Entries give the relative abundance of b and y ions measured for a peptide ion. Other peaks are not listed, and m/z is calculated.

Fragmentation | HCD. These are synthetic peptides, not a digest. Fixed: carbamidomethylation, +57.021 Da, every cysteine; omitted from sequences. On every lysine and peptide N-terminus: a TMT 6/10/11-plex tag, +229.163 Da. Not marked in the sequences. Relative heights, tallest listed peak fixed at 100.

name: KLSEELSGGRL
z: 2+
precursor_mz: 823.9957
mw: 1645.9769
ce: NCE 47
mass_to_charge: [132.102,288.203,345.224,402.246,489.278,523.318,579.860,587.428,602.362,623.376,651.887,700.512,731.405,758.448,787.544,916.587,947.479,1045.629,1060.563,1158.714]
rel_int: [5,10,5,16,68,100,23,77,37,13,9,23,28,8,9,24,27,32,12,5]
assignment: ["y1","y2","y3","y4","y5","b5²⁺","b6²⁺","b1","y6","b7²⁺","b8²⁺","b2","y7","b10²⁺","b3","b4","y9","b5","y10","b6"]

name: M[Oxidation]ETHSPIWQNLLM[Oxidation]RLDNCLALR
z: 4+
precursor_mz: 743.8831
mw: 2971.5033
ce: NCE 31
mass_to_charge: [175.119,359.240,372.681,416.197,464.723,506.248,521.265,565.809,607.296,614.305,639.326,644.670,678.334,695.868,714.715,735.356,746.398,752.410,809.432,831.387,861.425,873.461,966.501,974.509,1023.043,1071.569,1115.085]
rel_int: [19,3,66,100,19,16,45,5,19,9,6,3,12,12,36,12,22,8,34,52,5,38,83,6,20,100,17]
assignment: ["y1","y3","b4²⁺","b5²⁺","b6²⁺","b2","b7²⁺","y9²⁺","b3","b8²⁺","y10²⁺","y15³⁺","b9²⁺","y11²⁺","y17³⁺","b10²⁺","y6","y12²⁺","y13²⁺","b5","y7","y14²⁺","y15²⁺","y8","y16²⁺","y17²⁺","y18²⁺"]

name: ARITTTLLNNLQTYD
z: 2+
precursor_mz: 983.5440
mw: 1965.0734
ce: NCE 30
mass_to_charge: [297.108,301.207,398.156,457.308,493.813,526.214,550.355,570.393,607.377,664.398,671.440,720.940,772.488,784.970,835.494,873.536,917.025,986.620,1099.704,1213.747,1327.790,1440.874,1568.932]
rel_int: [12,3,6,3,6,8,10,2,28,100,3,65,3,89,46,5,20,13,15,10,11,13,7]
assignment: ["y2","b1","y3","b2","b7²⁺","y4","b8²⁺","b3","b9²⁺","b10²⁺","b4","b11²⁺","b5","b12²⁺","b13²⁺","b6","b14²⁺","b7","b8","b9","b10","b11","b12"]

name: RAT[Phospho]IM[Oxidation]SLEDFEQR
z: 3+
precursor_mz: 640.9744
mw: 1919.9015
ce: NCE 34
mass_to_charge: [175.119,193.639,229.158,303.178,319.665,376.207,432.220,449.725,457.308,493.241,549.783,579.289,671.817,694.315,745.352,809.873,823.358,936.442,1023.474,1170.510,1283.594]
rel_int: [50,8,10,100,57,6,9,36,3,7,3,92,45,41,8,14,44,20,37,6,7]
assignment: ["y1","b1²⁺","b2²⁺","y2","b3²⁺","b4²⁺","y3","b5²⁺","b2","b6²⁺","b7²⁺","y4","b9²⁺","y5","b10²⁺","b11²⁺","y6","y7","y8","y9","y10"]

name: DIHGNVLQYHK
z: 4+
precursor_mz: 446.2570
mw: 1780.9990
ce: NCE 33
mass_to_charge: [257.171,298.174,326.684,338.703,345.197,376.276,383.706,402.732,433.240,442.249,458.281,459.274,479.944,489.782,508.808,513.335,553.811,565.830,594.340,595.340,635.343,652.362,662.870,676.398,766.405,804.457,865.473,917.541,978.557]
rel_int: [48,34,20,14,100,100,95,5,98,32,74,31,6,22,6,67,17,4,22,9,2,3,2,24,3,9,2,3,2]
assignment: ["y2²⁺","b3²⁺","b4²⁺","y3²⁺","b1","y1","b5²⁺","y4²⁺","b6²⁺","y9³⁺","b2","y5²⁺","y10³⁺","b7²⁺","y6²⁺","y2","b8²⁺","y7²⁺","y8²⁺","b3","b9²⁺","b4","y9²⁺","y3","b5","y4","b6","y5","b7"]

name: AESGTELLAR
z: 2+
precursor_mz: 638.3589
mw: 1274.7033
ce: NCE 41
mass_to_charge: [175.119,246.156,301.207,359.240,430.250,472.324,517.282,574.303,601.367,675.351,702.414,759.436,804.394,846.468,917.478,975.511,1030.562]
rel_int: [76,11,22,9,19,28,8,14,3,25,3,7,100,26,37,12,8]
assignment: ["y1","y2","b1","y3","b2","y4","b3","b4","y5","b5","y6","y7","b6","y8","b7","y9","b8"]

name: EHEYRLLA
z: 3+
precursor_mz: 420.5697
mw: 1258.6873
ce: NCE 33
mass_to_charge: [203.139,248.639,313.161,316.223,359.213,394.692,451.248,472.324,472.743,496.272,529.285,585.827,625.314,635.388,764.430,788.378]
rel_int: [5,52,22,1,100,5,9,14,96,60,29,10,12,68,48,2]
assignment: ["y2","b2²⁺","b3²⁺","y3","b1","b4²⁺","y7²⁺","y4","b5²⁺","b2","b6²⁺","b7²⁺","b3","y5","y6","b4"]

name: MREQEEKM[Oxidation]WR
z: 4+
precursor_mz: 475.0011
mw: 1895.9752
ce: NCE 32
mass_to_charge: [175.119,452.231,463.924,512.931,574.962]
rel_int: [100,50,100,100,50]
assignment: ["y1","b5²⁺","b7³⁺","y9³⁺","b9³⁺"]

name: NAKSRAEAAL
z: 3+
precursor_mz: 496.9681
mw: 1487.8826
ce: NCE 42
mass_to_charge: [132.102,203.139,274.176,344.213,386.758,415.250,430.274,508.324,537.827,573.346,608.364,630.357,643.883,679.401,717.389]
rel_int: [100,51,3,54,91,23,51,9,6,23,40,49,23,9,14]
assignment: ["y1","y2","y3","b1","b3²⁺","b2","b4²⁺","b5²⁺","y8²⁺","y9²⁺","b7²⁺","y6","b8²⁺","b9²⁺","y7"]

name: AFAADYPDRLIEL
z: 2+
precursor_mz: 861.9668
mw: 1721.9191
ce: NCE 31
mass_to_charge: [261.145,301.207,448.276,519.313,590.350,618.814,643.414,675.356,705.377,731.898,758.441,796.420,855.493,868.440,1018.557,1080.520,1133.584,1204.621,1275.658,1422.726]
rel_int: [2,39,22,18,11,17,31,8,100,14,2,28,9,20,51,8,3,5,6,6]
assignment: ["y2","b1","b2","b3","b4","b9²⁺","y5","b10²⁺","b5","b11²⁺","y6","b12²⁺","y7","b6","y8","b8","y9","y10","y11","y12"]

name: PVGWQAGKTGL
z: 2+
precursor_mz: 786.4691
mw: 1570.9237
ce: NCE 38
mass_to_charge: [189.123,290.171,327.223,426.291,483.313,641.887,647.429,669.392,692.411,704.450,720.922,775.488,797.451,868.488,903.546,925.509,1089.625,1146.647,1245.715]
rel_int: [1,1,12,100,69,53,15,43,24,53,19,63,51,26,35,10,18,48,11]
assignment: ["y2","y3","b1","b2","b3","b8²⁺","y4","b4","b9²⁺","y5","b10²⁺","y6","b5","b6","y7","b7","y8","y9","y10"]

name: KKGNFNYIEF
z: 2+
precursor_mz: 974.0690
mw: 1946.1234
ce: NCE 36
mass_to_charge: [166.086,295.129,587.428,631.913,688.935,770.466,827.008,891.529,944.686,1115.750,1360.710,1376.862]
rel_int: [2,1,10,9,100,58,25,14,2,2,2,3]
assignment: ["y1","y2","b1","b5²⁺","b6²⁺","b7²⁺","b8²⁺","b9²⁺","b2","b4","y9","b6"]

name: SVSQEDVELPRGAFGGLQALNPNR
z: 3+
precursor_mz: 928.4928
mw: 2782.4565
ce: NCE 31
mass_to_charge: [175.119,317.202,386.215,416.271,500.258,503.303,613.342,631.361,684.379,735.393,735.900,760.404,763.904,784.426,799.423,812.437,840.968,872.957,875.431,901.468,905.490,955.024,974.499,982.543,986.521,1012.537,1039.564,1050.550,1077.059,1086.068,1103.542,1141.088,1142.610,1184.604,1186.633,1199.632,1216.626,1234.138,1257.670,1305.180,1313.679,1314.691]
rel_int: [9,10,8,10,3,4,3,5,3,9,5,7,1,10,2,3,53,3,57,2,5,100,7,2,7,14,5,9,6,11,32,5,11,19,5,25,13,13,3,13,38,42]
assignment: ["y1","b1","y3","b2","y4","b3","y5","b4","y6","b11²⁺","y14²⁺","b5","b12²⁺","y15²⁺","b13²⁺","y7","y16²⁺","b14²⁺","b6","b15²⁺","y17²⁺","y18²⁺","b7","y9","b17²⁺","y19²⁺","y10","b18²⁺","y20²⁺","b19²⁺","b8","y21²⁺","b20²⁺","y22²⁺","y11","b21²⁺","b9","y23²⁺","y12","b23²⁺","b10","y13"]